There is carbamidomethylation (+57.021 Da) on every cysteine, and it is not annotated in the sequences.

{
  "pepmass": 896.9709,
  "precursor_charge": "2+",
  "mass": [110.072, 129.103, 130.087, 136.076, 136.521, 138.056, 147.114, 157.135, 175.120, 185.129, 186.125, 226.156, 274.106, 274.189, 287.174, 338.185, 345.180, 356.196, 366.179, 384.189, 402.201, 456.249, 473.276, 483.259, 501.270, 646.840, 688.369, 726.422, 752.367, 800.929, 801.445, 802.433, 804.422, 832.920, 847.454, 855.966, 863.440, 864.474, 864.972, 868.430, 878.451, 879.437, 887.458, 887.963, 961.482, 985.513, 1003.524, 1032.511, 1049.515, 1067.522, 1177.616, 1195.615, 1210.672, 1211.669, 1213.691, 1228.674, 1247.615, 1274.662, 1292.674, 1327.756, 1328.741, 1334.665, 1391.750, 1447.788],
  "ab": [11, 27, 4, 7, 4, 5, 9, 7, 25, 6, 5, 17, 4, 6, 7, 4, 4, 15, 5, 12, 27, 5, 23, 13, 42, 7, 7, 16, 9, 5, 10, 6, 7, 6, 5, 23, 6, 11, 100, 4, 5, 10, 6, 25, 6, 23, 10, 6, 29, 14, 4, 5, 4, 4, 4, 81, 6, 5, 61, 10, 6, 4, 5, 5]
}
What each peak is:
mz,ion
175.120,y1
186.125,b2
274.106,int. GTD
287.174,b3
384.189,b4-H2O
402.201,b4
473.276,a5
483.259,b5-H2O
501.270,b5
646.840,y10²⁺
688.369,y6-CH4SO
726.422,b7
752.367,y6
800.929,y14-CH4SO²⁺
804.422,y13²⁺
832.920,y14²⁺
864.972,precursor-CH4SO²⁺
887.963,precursor-H2O²⁺
1003.524,y8-CH4SO
1049.515,y8-H2O
1067.522,y8
1177.616,y9-H2O
1195.615,y9
1228.674,y10-CH4SO
1274.662,y10-H2O
1292.674,y10
1391.750,y11
Call: KGTDVPKW[Oxidation]ISIM[Oxidation]TER, fair, 70%; or other, speculative, 30%

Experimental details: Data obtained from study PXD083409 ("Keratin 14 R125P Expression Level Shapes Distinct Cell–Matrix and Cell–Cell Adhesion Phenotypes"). The origin of the sample is Homo sapiens. Sample conditions: material: integrin adhesion complexes from keratinocytes; time: 72 h culture; extract: DTBP-crosslinked integrin adhesion complex isolation, in-gel trypsin digestion. enzyme=trypsin. The experiment used Q Exactive HF as its mass spectrometer.